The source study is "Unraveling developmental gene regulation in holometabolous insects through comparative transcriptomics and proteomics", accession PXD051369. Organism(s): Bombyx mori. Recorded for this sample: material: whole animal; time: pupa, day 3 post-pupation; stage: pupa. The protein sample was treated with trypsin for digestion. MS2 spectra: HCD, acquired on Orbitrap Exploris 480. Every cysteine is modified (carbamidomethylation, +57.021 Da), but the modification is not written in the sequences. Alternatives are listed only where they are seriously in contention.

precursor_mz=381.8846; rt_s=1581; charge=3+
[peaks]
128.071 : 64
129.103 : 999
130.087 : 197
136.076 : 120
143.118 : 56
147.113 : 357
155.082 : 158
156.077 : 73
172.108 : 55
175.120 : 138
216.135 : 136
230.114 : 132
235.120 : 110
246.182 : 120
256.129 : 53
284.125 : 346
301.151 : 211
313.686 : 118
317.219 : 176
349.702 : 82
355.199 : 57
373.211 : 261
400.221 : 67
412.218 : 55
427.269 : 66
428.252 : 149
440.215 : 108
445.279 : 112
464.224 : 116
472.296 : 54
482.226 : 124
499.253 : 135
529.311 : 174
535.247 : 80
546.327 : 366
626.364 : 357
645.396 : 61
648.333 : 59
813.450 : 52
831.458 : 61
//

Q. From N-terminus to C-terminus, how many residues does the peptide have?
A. Residue count: 11.

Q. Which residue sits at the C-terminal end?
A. The residue is lysine (K).

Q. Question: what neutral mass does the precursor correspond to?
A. From (m/z − 1.00728) × 3 we get 1142.632 Da.

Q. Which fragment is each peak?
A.
mz,ion
147.113,y1
246.182,y2
317.219,y3
445.279,y4
546.327,y5
645.396,y6
831.458,y8
216.135,b2
499.253,b5
129.103,y1-H2O
130.087,y1-NH3
427.269,y4-H2O
428.252,y4-NH3
813.450,y8-H2O
482.226,b5-NH3
284.125,PGE internal
301.151,TQA internal
400.221,VTQA internal
412.218,KPGE internal

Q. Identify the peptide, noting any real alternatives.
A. SKPGEVTQAVK
Certainty: near certain
Competing matches: -

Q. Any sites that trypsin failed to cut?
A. No, none.